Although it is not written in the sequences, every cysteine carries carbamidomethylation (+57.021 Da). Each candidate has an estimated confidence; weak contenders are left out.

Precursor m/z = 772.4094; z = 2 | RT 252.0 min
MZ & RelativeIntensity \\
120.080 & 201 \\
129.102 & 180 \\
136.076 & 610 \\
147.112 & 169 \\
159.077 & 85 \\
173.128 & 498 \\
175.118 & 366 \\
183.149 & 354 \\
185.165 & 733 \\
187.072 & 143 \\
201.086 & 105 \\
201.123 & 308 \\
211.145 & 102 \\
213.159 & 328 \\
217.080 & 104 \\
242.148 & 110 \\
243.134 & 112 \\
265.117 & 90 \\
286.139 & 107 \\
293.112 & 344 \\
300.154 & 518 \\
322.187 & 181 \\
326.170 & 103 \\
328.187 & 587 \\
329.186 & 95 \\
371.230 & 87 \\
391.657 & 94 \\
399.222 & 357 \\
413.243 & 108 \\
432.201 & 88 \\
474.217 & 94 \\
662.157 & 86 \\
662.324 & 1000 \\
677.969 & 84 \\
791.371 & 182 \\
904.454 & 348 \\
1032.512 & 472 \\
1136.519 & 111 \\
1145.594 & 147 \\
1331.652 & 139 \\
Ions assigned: y1 +R 175.12, y2 +F 322.19, y5 +PNE 662.32, y6 +E 791.37, y7 +L 904.45, y8 +Q 1032.51, y9 +L 1145.59, y11 +DA 1331.65, b2 +LV 213.16, b3 +D 328.19, b4 +A 399.22, a2 185.17, a4 371.23, DA-CO internal 159.08, DA internal 187.07, LQ internal 242.15, LE internal 243.13, VDA internal 286.14, DAL internal 300.15, immonium F 120.08
Peptide: LVDALQLEPNEFR
Confidence in the match: 99%
Modified residues: none | Theoretical neutral mass: 1542.8042 Da | Precursor mass error: +0.0 ppm | Explained intensity: 62% | Bond coverage: 9 of 12 | Protein: Myosin motor domain-containing protein (TRIADDRAFT_20764, B3RQ46) | Protein positions: 720-732 | Neutral mass: 1542.804 Da

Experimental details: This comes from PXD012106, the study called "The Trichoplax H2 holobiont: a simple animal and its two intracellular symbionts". The sample originates from Trichoplax sp. H2. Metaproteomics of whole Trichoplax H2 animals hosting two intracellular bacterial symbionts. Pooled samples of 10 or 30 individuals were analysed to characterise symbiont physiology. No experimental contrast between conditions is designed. Recorded for this sample: material: whole animals. Enzymatic digestion was performed using trypsin. Fragmentation by HCD; spectra measured on Q Exactive.